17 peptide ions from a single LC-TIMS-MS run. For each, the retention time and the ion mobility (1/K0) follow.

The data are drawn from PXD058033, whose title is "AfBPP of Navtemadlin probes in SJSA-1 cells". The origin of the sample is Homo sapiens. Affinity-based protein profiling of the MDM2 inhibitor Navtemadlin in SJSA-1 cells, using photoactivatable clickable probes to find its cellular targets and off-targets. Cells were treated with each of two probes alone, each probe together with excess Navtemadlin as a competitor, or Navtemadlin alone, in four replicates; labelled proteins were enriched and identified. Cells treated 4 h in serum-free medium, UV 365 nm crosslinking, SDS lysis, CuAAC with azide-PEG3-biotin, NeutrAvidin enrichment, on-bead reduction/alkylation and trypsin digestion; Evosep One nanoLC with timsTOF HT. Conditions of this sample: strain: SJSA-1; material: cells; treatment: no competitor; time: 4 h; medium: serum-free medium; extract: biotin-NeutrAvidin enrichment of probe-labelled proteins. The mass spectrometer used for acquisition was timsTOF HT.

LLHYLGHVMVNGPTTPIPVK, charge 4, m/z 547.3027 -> 1/K0 0.955, RT 13.8 min
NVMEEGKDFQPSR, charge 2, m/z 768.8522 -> 1/K0 1.077, RT 7.0 min
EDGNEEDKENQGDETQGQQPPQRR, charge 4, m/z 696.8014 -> 1/K0 0.896, RT 2.7 min
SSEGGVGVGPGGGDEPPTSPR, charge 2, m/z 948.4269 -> 1/K0 1.113, RT 6.7 min
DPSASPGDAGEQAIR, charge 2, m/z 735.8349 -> 1/K0 0.991, RT 5.7 min
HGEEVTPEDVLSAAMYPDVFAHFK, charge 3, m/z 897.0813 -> 1/K0 1.136, RT 20.0 min
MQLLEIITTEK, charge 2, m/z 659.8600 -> 1/K0 0.996, RT 17.9 min
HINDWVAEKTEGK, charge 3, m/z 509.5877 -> 1/K0 0.857, RT 7.3 min
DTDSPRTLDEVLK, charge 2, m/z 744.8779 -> 1/K0 1.119, RT 9.2 min
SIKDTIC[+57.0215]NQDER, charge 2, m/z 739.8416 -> 1/K0 1.011, RT 5.5 min
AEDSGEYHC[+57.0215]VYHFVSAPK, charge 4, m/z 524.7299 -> 1/K0 0.899, RT 9.1 min
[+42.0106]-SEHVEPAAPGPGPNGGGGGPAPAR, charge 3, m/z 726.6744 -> 1/K0 0.932, RT 6.6 min
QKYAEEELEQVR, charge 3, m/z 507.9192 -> 1/K0 0.857, RT 7.4 min
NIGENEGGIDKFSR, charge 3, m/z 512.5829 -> 1/K0 0.863, RT 7.5 min
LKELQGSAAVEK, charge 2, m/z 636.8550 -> 1/K0 0.971, RT 5.1 min
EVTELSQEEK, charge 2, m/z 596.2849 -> 1/K0 0.922, RT 4.9 min
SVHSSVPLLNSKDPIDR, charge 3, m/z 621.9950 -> 1/K0 0.939, RT 9.2 min